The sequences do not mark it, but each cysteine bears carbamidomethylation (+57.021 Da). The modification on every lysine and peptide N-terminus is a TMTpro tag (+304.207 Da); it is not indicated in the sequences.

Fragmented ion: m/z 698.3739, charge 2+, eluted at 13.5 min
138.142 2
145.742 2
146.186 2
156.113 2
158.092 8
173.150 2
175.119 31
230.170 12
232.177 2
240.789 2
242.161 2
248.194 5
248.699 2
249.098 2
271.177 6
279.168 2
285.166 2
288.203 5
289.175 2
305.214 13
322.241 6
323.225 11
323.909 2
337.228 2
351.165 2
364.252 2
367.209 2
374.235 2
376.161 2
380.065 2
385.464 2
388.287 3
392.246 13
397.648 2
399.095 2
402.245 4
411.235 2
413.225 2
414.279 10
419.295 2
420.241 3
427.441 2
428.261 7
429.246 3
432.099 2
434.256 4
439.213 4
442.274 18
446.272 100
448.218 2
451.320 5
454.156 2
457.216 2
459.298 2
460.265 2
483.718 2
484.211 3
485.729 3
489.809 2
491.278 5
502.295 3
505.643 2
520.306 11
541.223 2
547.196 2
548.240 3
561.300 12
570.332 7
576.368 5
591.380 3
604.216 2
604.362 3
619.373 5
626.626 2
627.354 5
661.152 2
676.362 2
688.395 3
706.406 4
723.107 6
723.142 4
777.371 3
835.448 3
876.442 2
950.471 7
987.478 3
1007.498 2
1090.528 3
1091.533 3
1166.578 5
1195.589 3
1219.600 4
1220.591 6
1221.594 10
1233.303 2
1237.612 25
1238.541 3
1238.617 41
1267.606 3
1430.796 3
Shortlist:
- SQVSEDGTLR (99%)
Elemental formula: C51[13C]7H99N15[15N]2O22 | Calculated monoisotopic mass: 1394.7326 Da | Explained intensity: 44% | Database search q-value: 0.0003 | Source protein: HID1 domain containing (Hid1, D4A0C3) | Residues: 630-639 | Species: Rattus norvegicus
Peaks accounted for:
mz,ion
158.09,y1-NH3
175.12,y1
271.18,y2-NH3
288.20,y2
305.21,tag ion
364.25,a1
392.25,b1
428.26,y4-H2O
429.25,y4-NH3
446.27,y4
502.30,b2-H2O
520.31,b2
561.30,y5
591.38,a3
619.37,b3
688.40,b4-H2O
706.41,b4
777.37,y7
835.45,b5
876.44,y8
950.47,b6
987.48,y9-NH3
1007.50,b7
1090.53,b8-H2O
1091.53,b8-H2O iso1

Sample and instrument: Species of origin: Rattus norvegicus. The protein sample was treated with trypsin for digestion. Instrument: Orbitrap Fusion (fragmentation by HCD).